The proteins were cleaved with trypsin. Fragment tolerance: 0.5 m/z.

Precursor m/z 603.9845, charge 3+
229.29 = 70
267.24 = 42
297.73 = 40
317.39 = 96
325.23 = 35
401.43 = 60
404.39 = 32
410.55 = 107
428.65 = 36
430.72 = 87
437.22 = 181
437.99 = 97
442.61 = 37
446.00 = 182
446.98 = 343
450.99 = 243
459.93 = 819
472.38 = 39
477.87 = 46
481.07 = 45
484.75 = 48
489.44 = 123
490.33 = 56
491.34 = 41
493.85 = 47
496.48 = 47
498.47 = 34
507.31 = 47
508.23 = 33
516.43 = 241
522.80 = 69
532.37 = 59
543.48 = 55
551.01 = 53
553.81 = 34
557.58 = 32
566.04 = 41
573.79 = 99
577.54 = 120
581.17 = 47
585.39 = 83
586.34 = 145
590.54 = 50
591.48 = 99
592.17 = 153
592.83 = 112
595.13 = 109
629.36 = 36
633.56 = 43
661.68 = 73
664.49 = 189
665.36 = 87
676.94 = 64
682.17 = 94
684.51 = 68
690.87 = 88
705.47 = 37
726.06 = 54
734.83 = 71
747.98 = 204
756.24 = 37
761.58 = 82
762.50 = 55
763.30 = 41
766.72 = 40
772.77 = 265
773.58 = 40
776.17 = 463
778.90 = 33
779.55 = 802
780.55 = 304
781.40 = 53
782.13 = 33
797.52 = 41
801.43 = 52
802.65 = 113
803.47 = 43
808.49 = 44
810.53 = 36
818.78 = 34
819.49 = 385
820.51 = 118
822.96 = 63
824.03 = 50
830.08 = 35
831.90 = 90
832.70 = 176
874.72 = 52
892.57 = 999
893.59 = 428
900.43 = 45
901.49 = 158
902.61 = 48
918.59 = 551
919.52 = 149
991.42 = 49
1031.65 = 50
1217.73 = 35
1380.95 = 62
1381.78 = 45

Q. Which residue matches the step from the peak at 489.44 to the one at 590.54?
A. Spacing 101.10 -> threonine (T), residue mass 101.05.

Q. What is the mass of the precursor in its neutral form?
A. In daltons, 1808.932, from (m/z − 1.00728) × 3.

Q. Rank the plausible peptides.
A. QGGVFTDNVIDSFIGLK 0.99

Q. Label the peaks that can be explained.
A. y3 (317.39), y5 (577.54), y6 (664.49), y7 (779.55), y8 (892.57), y8 2+ (446.98), y9 2+ (496.48), b5 (489.44), b6 (590.54), b7 (705.47), b8 (819.49), b8 2+ (410.55), b9 (918.59), b9 2+ (459.93), b10 (1031.65), b10 2+ (516.43), b11 2+ (573.79), b13 2+ (690.87), b15 2+ (776.17), y7-H2O (761.58), b4-NH3 (325.23), b8-H2O (801.43), b9-NH3 (901.49), b9-H2O 2+ (450.99), b13-H2O 2+ (682.17), b16 2+ or y16-H2O 2+ (832.70), y6 isotope (665.36), y7 isotope (780.55), b8 isotope (820.51), y8 isotope (893.59), b9-NH3 isotope (902.61), b9 isotope (919.52)

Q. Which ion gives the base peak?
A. The ion y8 gives the peak at m/z 892.57; it corresponds to the last 8 residues (IDSFIGLK), charge 1+.

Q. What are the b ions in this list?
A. b5, b6, b7, b8, b9, b10, b11, b13 and b15.

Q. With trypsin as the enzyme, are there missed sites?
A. None were missed.

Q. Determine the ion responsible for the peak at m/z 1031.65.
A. Assignment for m/z 1031.65: b10, i.e. the first 10 residues (QGGVFTDNVI), charge 1+.